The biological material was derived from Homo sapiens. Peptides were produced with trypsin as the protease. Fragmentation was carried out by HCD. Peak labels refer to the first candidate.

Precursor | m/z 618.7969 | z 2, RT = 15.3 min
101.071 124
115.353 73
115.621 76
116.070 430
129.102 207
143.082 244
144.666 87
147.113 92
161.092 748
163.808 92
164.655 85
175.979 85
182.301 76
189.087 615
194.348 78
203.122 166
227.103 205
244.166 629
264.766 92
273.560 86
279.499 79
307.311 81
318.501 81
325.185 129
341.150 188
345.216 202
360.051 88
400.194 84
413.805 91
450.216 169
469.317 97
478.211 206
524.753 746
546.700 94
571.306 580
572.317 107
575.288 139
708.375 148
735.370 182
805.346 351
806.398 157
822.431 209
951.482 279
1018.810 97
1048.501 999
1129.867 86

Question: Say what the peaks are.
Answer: [(129.102, "y1-H2O"), (147.113, "y1"), (161.092, "a2"), (189.087, "b2"), (227.103, "internal PE"), (244.166, "y2"), (345.216, "y3"), (524.753, "y9^2"), (571.306, "y5"), (575.288, "y10^2"), (708.375, "y6"), (1048.501, "y9")]

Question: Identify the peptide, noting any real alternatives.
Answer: STPENHPETPK (very strong, 99%)

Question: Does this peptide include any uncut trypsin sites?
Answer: Zero missed sites.

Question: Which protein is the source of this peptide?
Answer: Nipped-B-like protein (NIPBL, Q6KC79), residues 591 to 601.

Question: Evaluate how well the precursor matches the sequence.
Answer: Calculated m/z: 618.7964; error: +0.8 ppm.

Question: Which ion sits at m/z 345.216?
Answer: m/z 345.216 is assigned as y3, that is, the last 3 residues (TPK), charge 1+.